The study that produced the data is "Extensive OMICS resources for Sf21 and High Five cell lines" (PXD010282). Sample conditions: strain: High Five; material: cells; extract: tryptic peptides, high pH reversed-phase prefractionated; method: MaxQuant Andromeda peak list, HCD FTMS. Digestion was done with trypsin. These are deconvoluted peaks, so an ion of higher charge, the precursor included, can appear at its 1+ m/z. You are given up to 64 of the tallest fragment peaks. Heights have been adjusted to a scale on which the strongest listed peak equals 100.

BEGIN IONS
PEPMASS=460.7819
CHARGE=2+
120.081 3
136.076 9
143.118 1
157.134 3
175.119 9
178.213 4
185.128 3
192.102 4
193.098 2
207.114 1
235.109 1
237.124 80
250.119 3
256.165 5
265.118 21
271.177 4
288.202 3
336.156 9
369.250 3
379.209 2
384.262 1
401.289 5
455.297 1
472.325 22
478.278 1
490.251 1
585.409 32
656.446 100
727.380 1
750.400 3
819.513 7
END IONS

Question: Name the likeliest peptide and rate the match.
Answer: TYALALLR
Estimated confidence: high

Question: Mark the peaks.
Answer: 656.446 (y6) | 237.124 (a2) | 585.409 (y5) | 472.325 (y4) | 265.118 (b2) | 136.076 (immonium Y) | 336.156 (b3) | 175.119 (y1) | 819.513 (y7) | 401.289 (y3) | 256.165 (internal ALA) | 271.177 (y2-17) | 288.202 (y2) | 369.250 (internal ALAL) | 185.128 (internal AL) | 157.134 (internal AL-28) | 384.262 (y3-17) | 455.297 (y4-17) | 235.109 (internal YA) | 207.114 (internal YA-28)

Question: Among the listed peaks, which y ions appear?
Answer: y1, y2, y3, y4, y5, y6 and y7.

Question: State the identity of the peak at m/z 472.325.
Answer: m/z 472.325 is identified as y4, representing the last 4 residues (ALLR), charge 1+.

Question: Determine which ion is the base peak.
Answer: The annotation at m/z 656.446 is y6, which stands for the last 6 residues (ALALLR), charge 1+.

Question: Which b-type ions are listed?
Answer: b2 and b3.